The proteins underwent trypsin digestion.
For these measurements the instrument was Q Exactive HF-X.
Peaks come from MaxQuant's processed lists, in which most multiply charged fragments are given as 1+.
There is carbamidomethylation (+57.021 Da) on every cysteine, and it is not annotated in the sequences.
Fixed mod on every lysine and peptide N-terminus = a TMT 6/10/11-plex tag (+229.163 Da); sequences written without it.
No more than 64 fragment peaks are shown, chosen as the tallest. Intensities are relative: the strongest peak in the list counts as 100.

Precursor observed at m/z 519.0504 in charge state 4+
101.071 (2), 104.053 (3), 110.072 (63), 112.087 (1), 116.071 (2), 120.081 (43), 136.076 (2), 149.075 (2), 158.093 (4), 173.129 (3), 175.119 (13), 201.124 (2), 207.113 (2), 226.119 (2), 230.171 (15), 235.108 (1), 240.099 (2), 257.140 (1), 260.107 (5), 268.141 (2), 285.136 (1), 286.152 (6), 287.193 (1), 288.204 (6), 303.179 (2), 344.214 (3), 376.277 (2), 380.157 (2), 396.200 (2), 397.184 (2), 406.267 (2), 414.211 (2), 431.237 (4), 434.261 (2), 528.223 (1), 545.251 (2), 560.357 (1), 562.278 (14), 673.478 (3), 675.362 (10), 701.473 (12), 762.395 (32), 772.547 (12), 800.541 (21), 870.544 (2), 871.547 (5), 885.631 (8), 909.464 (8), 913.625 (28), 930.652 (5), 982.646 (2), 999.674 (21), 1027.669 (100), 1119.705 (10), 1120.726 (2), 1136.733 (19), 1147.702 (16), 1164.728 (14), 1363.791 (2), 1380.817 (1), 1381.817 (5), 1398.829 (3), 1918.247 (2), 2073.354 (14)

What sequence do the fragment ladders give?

With m/z 519.0504 and charge 4+, the precursor has a neutral mass of 2072.172 Da.

y ladder from the C-terminus, baseline water + proton = 19.018:
y1 175.119: +156.101 = R
y2 303.179: +128.060 = Q
y3 431.237: +128.058 = Q
y4 562.278: +131.041 = M
y5 675.362: +113.084 = L/I
y6 762.395: +87.033 = S
y7 909.464: +147.069 = F
From the final y ion to the full peptide (MH+): 1163.72 = a gap that this step does not resolve

Here is the b series, read from the N-terminus and starting from a proton (1.007):
b1 344.214: +343.207 = N with the terminal +229.16
b2 701.473: +357.259 = K(+229.16)
b3 800.541: +99.068 = V
b4 913.625: +113.084 = L/I
b5 1027.669: +114.044 = N
b6 1164.728: +137.059 = H
b8 1398.829: +234.101 = tentatively A + Y, or F + S, or H + P, order unknown

Calculated mass 2072.172 Da; matched peptide NKVLNHFSIMQQR. The steps do not tell L from I, so the letters chosen there are not shown by the ladders.

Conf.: 99%
What each peak is: {"175.119": "y1", "303.179": "y2", "431.237": "y3", "562.278": "y4", "675.362": "y5", "762.395": "y6", "909.464": "y7", "344.214": "b1", "701.473": "b2", "800.541": "b3", "913.625": "b4", "1027.669": "b5", "1164.728": "b6", "1398.829": "b8", "158.093": "y1-NH3", "286.152": "y2-NH3", "414.211": "y3-NH3", "545.251": "y4-NH3", "1147.702": "b6-NH3", "1380.817": "b8-H2O", "673.478": "a2", "772.547": "a3", "885.631": "a4", "999.674": "a5", "1136.733": "a6", "173.129": "SI-CO internal", "201.124": "SI internal", "207.113": "FS-CO internal", "235.108": "FS internal", "257.140": "HF-CO internal", "260.107": "MQ internal", "285.136": "HF internal", "101.071": "imm Q", "104.053": "imm M", "110.072": "imm H", "112.087": "imm R-NH3", "120.081": "imm F", "230.171": "intact tag"}